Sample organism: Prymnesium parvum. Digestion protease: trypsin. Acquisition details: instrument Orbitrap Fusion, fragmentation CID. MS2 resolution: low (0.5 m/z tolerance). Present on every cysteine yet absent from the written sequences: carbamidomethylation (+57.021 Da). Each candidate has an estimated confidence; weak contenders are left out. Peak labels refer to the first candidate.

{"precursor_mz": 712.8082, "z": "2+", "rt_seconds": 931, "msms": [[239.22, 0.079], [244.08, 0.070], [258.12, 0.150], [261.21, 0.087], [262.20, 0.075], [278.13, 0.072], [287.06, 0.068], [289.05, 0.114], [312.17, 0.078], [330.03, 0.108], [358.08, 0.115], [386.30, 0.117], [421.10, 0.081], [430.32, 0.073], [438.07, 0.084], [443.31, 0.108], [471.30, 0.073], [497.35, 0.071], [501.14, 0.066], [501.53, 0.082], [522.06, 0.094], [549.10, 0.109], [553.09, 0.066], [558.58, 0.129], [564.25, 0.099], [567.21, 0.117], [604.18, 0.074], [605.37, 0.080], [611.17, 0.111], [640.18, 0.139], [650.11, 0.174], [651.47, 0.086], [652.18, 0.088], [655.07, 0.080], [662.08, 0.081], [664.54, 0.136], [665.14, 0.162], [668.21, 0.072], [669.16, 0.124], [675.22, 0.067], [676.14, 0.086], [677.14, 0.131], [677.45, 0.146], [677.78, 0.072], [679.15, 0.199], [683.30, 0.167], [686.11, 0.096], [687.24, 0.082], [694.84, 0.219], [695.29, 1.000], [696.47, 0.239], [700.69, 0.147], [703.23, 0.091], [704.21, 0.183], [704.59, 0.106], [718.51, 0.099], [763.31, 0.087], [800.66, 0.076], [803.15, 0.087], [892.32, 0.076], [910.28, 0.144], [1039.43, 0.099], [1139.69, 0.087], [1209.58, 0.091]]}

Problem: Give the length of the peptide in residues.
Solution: A total of 12 residues.

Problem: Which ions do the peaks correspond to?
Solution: y2-NH3 at 258.12, b3 at 287.06, a4 at 358.08, b4 at 386.30, b5-H2O at 497.35, y4 at 564.25, y10++ at 605.37, y5-NH3 at 675.22, y6 at 763.31, y7-H2O at 892.32, y7 at 910.28, y8 at 1039.43, y10 at 1209.58

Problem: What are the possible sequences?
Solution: SQAVEM[+15.9949]AQCEQK 99%

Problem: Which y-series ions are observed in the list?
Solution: y4, y6, y7, y8 and y10.

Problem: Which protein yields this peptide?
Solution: SSD domain-containing protein (AB1Y20_002357, A0AB34J942), residues 68 to 79.

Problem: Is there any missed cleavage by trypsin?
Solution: No missed cleavages.